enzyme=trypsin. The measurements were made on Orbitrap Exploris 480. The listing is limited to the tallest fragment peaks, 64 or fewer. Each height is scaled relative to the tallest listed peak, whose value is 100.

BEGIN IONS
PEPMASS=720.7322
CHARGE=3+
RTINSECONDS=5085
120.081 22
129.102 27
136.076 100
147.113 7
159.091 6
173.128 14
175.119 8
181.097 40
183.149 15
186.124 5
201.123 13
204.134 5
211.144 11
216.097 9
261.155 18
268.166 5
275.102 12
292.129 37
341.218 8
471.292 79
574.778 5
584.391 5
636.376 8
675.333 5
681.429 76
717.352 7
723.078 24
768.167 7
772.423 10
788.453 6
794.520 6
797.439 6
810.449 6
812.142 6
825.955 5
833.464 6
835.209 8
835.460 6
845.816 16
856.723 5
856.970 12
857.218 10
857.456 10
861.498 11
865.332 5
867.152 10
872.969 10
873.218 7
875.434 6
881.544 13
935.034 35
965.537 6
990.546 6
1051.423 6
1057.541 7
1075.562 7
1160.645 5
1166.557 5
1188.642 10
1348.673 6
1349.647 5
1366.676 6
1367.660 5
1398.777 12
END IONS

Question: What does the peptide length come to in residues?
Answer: Its length is 19 residues.

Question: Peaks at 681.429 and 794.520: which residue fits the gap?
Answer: The gap amounts to 113.091; the matching residue is leucine or isoleucine (L/I) at residue mass 113.084.

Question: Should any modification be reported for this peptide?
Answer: No reportable modification.

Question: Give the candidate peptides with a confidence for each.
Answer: YQFNQDRLTISIPLPLGGK
P(correct): 0.99

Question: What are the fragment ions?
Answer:
147.113  y1
204.134  y2
261.155  y3
471.292  y5
681.429  y7
341.218  y7++
794.520  y8
881.544  y9
861.498  y16++
935.034  y17++
292.129  b2
1166.557  b9
1366.676  b11
129.102  y1-H2O
186.124  y2-H2O
990.546  y18-NH3++
275.102  b2-NH3
574.778  b9-H2O++
1348.673  b11-H2O
1349.647  b11-NH3
675.333  b11-NH3++
173.128  int(IS-CO)
183.149  int(IP-CO)
201.123  int(IS)
211.144  int(IP)
268.166  int(PLG)
120.081  Imm-F
136.076  Imm-Y

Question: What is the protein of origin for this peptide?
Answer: Vitellogenin domain-containing protein (pum2, A0A8C4GTF6), residues 1212 to 1230.

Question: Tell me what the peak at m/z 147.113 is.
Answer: Assignment for m/z 147.113: y1, i.e. the last residue (K), charge 1+.

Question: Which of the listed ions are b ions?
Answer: b2, b9 and b11.